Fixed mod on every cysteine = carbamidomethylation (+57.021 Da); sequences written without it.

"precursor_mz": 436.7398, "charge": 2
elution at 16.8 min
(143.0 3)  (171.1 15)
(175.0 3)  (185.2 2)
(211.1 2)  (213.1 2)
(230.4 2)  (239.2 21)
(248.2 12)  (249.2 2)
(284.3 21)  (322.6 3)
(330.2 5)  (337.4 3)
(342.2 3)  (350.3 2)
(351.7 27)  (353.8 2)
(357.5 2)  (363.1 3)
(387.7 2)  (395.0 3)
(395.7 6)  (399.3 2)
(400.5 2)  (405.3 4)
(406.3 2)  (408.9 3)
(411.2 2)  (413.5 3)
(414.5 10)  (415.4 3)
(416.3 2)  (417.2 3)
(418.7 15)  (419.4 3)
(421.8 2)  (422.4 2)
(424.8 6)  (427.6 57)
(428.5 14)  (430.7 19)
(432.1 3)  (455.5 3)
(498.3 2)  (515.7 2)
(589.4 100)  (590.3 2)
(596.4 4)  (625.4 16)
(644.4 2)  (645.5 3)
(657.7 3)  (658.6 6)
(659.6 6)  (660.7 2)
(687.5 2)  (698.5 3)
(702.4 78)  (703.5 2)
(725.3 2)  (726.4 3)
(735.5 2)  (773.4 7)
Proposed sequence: VALPEDTK (high)
PTMs: none
Chemical formula: C38H65N9O14
Precursor error: -0.1 ppm
Bond coverage: 5 of 7
Residues the ladder does not order: P4-D6
Peaks accounted for:
171.1	b(2)
248.2	y(2)
284.3	b(3)
351.7	y(6)²⁺
427.6	parent-H2O²⁺
589.4	y(5)
590.3	y(5) M+1
625.4	b(6)
702.4	y(6)
703.5	y(6) M+1
726.4	b(7)
773.4	y(7)

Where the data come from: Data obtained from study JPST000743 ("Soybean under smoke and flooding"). Sample conditions: organism: Glycine max. The digesting enzyme was trypsin. Acquisition instrument: LTQ Orbitrap. Low-resolution MS/MS; allow 0.5 m/z on fragment masses.